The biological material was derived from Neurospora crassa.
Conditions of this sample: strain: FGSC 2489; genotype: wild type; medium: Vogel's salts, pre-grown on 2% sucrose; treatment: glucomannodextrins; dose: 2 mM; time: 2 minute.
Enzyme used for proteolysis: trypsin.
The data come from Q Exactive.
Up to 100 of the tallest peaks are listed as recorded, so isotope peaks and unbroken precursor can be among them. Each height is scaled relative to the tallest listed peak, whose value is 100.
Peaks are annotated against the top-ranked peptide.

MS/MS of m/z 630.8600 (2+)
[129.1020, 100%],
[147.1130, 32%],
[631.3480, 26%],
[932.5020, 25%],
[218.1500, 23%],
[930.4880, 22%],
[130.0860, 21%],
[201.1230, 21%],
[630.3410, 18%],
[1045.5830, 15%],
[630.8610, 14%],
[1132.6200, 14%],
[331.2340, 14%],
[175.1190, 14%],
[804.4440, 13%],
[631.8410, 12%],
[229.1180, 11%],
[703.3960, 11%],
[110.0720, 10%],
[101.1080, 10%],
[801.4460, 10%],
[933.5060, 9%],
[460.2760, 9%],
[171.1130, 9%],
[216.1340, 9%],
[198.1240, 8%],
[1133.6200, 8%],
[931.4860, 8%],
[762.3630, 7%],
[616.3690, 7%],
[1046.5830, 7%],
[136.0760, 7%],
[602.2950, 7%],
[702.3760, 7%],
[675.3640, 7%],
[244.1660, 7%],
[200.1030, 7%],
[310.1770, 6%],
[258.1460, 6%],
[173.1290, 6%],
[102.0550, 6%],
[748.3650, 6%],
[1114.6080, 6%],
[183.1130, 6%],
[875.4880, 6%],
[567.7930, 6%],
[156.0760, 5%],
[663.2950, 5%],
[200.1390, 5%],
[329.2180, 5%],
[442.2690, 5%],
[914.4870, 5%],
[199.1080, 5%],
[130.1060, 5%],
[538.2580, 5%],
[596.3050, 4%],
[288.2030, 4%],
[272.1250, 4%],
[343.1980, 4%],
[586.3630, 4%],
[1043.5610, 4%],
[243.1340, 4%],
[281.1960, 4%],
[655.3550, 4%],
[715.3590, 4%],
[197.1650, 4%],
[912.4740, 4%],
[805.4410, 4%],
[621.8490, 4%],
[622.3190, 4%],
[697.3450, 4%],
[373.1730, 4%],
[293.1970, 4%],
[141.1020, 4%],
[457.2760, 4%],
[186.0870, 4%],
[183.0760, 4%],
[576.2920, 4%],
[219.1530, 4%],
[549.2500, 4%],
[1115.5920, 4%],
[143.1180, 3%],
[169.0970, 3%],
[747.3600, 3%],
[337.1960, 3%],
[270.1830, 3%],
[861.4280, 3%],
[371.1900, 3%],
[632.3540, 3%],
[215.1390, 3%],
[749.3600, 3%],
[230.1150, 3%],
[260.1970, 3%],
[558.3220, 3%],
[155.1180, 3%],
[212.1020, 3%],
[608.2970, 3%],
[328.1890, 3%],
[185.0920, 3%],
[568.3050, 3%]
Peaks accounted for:
m/z 147.11: y1
m/z 218.15: y2
m/z 331.23: y3
m/z 460.28: y4
m/z 616.37: y6
m/z 703.40: y7
m/z 804.44: y8
m/z 875.49: y9
m/z 932.50: y10
m/z 1045.58: y11
m/z 1132.62: y12
m/z 216.13: b2
m/z 329.22: b3
m/z 457.28: b5
m/z 558.32: b6
m/z 702.38: b8
m/z 801.45: b9
m/z 930.49: b10
m/z 1043.56: b11
m/z 1114.61: b12
m/z 129.10: y1-H2O
m/z 130.09: y1-NH3
m/z 200.14: y2-H2O
m/z 201.12: y2-NH3
m/z 442.27: y4-H2O
m/z 343.20: y7-H2O++
m/z 914.49: y10-H2O
m/z 1115.59: y12-NH3
m/z 198.12: b2-H2O
m/z 199.11: b2-NH3
m/z 912.47: b10-H2O
m/z 101.11: a1
m/z 621.85: precursor-H2O++
m/z 630.86: precursor++
m/z 143.12: internal LG-CO
m/z 171.11: internal LG
m/z 212.10: internal GAT-H2O
m/z 215.14: internal EL-CO
m/z 229.12: internal VE
m/z 230.12: internal GAT
m/z 243.13: internal EL
m/z 258.15: internal SLG
m/z 373.17: internal SGVE
m/z 102.06: imm E
m/z 130.11: y1-H2O iso1
m/z 219.15: y2 iso1
m/z 805.44: y8 iso1
m/z 931.49: b10 iso1
m/z 933.51: y10 iso1
m/z 1046.58: y11 iso1
m/z 1133.62: y12 iso1
Peptide: KSLGATSGVELAK
Match confidence: 99%
Modified residues: none
Formula: C54H97N15O19
Monoisotopic mass: 1259.7085 Da
Error: -2.4 ppm
Bond coverage: 12 of 12
Protein: Mitochondrial phosphate carrier protein (NCU05390, Q1K8S4)
Residues: 307-319
Observed mass: 1259.705 Da